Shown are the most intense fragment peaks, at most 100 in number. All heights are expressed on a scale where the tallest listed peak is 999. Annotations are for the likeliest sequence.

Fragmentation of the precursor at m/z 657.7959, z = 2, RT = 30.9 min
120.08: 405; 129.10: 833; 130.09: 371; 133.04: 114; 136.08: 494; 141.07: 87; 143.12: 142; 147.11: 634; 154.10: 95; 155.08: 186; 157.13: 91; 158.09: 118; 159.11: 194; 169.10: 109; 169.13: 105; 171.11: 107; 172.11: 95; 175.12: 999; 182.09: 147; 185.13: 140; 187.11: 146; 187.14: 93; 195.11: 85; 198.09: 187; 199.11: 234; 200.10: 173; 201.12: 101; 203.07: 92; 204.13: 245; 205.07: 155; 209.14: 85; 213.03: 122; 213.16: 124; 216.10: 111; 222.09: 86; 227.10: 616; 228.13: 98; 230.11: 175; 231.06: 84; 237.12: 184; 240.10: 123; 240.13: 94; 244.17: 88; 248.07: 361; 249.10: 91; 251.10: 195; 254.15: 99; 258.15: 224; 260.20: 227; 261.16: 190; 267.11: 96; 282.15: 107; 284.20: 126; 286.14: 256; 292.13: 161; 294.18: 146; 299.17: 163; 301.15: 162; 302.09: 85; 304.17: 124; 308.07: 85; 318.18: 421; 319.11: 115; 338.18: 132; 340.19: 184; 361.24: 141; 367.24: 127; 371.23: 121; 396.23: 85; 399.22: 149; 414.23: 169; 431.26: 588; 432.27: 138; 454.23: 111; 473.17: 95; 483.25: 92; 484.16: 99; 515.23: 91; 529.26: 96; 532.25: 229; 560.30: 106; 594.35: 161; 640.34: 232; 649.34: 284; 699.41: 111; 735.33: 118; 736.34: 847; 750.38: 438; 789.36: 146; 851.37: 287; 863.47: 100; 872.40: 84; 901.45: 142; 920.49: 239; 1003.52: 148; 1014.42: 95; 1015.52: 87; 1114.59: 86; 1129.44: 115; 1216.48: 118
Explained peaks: 147.11 is y1 | 260.20 is y2 | 361.24 is y3 | 649.34 is y6 | 750.38 is y7 | 863.47 is y8 | 920.49 is y9 | 248.07 is b2 | 129.10 is y1-H2O | 130.09 is y1-NH3 | 1003.52 is y10-CH4SO | 133.04 is imm. C(cam)
Likeliest peptide: SC(+57.02)M(+15.99)GLTGC(+57.02)ATIK (99%)
Modified residues: carbamidomethylation on C2, oxidation on M3 and carbamidomethylation on C8 | Molecular formula: C51H91N15O19S3 | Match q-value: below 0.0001 | Protein match: Inosine-5'-monophosphate dehydrogenase (guaB, B4EY60) | Residues: 440-451 | Measured neutral mass: 1313.577 Da

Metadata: Organisms in this study: Candida albicans and Proteus mirabilis HI4320. Recorded for this sample: strain: HI4320; medium: KBM cell culture medium; treatment: none (unconditioned medium); time: 5 h. The proteins were cleaved with trypsin. Run on Q Exactive HF.